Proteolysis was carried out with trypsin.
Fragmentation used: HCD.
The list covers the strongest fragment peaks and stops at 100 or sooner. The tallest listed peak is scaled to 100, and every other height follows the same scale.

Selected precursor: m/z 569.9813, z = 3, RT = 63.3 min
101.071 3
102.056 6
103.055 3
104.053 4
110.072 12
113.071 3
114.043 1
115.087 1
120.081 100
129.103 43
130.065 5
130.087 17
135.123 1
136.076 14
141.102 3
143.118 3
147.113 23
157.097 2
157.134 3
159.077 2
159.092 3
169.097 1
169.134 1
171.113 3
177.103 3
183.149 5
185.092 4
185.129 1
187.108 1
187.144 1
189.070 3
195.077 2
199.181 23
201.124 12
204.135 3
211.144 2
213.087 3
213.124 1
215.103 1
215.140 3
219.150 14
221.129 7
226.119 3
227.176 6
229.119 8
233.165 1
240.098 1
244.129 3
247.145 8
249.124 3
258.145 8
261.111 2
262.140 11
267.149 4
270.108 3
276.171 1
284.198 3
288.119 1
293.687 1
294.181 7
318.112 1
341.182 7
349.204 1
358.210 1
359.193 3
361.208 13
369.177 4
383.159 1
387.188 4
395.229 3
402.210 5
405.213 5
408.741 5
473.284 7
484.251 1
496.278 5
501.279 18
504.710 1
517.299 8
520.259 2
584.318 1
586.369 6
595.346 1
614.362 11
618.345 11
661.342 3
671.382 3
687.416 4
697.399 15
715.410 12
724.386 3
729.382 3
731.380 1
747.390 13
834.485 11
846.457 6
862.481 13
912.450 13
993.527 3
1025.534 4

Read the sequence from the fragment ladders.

The uncharged mass of the precursor at m/z 569.9813 (3+) is 1706.922 Da.

y ions: C-terminus first, starting mass water plus a proton (19.018):
y1 147.113: +128.095 = K
y2 262.140: +115.027 = D
y3 361.208: +99.068 = V
y? 517.299: +156.091 = a mass that would fit R, or G + V
y? 618.345: +101.046 = T
y? 747.390: +129.045 = E
y? 846.457: +99.067 = V
y? 993.527: +147.070 = F
What is left from the last y ion to MH+: 714.40 = an unresolved gap

b ladder (N-terminus first), start = proton (1.007):
b? 402.210: +401.203 = an unresolved gap
b? 501.279: +99.069 = V
b? 614.362: +113.083 = L/I
b? 715.410: +101.048 = T
b? 862.481: +147.071 = F

These singly charged ions give only part of the sequence: [gap 401.203]VLTFVET[gap 156.091]VDK. I and L are not distinguished.

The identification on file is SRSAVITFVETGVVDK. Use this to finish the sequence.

Gap 401.203 -> SRSA (401.202)
Gap 156.091 -> GV (156.090)
Whole peptide: calculated 1706.920 Da, measured 1706.922.

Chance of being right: 99%
Fragment ions: immonium E at 102.06 | immonium F at 120.08 | y1-18 at 129.10 | y1-17 at 130.09 | internal AV-28 at 143.12 | y1 at 147.11 | internal GV at 157.10 | internal SA at 159.08 | internal AV at 171.11 | internal VD-28 at 187.11 | internal IT-28 at 187.14 | internal VE-28 at 201.12 | internal VD at 215.10 | internal IT at 215.14 | internal FV-28 at 219.15 | internal TF-28 at 221.13 | internal VE at 229.12 | y2-18 at 244.13 | internal FV at 247.15 | internal TF at 249.12 | internal SAV at 258.15 | y2 at 262.14 | internal ETG-18 at 270.11 | internal ETG at 288.12 | b7-18^2+ at 349.20 | b7^2+ at 358.21 | y3 at 361.21 | internal VETG at 387.19 | b4 at 402.21 | a5 at 473.28 | b5-17 at 484.25 | b5 at 501.28 | y5 at 517.30 | a6 at 586.37 | b6 at 614.36 | y6 at 618.35 | a7 at 687.42 | b7-18 at 697.40 | b7 at 715.41 | y14-17^2+ at 724.39 | y7-18 at 729.38 | y7 at 747.39 | a8 at 834.49 | y8 at 846.46 | b8 at 862.48 | y9 at 993.53
Probably mixed in: ILGMEVTTFK/2 at m/z 569.81, with b2 at 227.18 | b3 at 284.20 | y2 at 294.18 | y3 at 395.23 | y4 at 496.28 | y5 at 595.35 | y8 at 912.45 | y9 at 1025.53